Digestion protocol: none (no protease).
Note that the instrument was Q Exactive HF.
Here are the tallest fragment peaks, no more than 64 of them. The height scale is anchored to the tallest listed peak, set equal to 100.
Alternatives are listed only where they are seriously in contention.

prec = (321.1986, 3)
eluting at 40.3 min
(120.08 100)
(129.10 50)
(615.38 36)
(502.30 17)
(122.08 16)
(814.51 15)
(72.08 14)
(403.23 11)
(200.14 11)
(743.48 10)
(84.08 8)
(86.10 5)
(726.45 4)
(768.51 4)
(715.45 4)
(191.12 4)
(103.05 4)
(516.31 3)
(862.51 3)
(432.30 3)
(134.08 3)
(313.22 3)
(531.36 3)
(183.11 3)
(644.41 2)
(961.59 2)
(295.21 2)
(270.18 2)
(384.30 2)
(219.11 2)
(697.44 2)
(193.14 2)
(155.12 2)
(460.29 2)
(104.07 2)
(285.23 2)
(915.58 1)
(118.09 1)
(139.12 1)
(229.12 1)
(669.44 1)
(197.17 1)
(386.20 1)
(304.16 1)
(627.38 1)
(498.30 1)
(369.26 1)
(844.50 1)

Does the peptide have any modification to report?
None.

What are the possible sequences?
FAKLVREV
Match confidence: firm, 99%

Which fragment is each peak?
imm V = 72.08, imm K-NH3 = 84.08, imm L/I = 86.10, y_1 = 118.09, imm F = 120.08, a_2 = 191.12, int(AK) = 200.14, b_2 = 219.11, y_2-H2O = 229.12, int(AKL) = 313.22, int(LVR) = 369.26, y_3-NH3 = 386.20, y_3 = 403.23, a_4 = 432.30, b_4 = 460.29, int(LVRE) = 498.30, y_4 = 502.30, y_5 = 615.38, y_6-NH3 = 726.45, y_6 = 743.48, y_7 = 814.51, b_7 = 844.50, prec = 961.59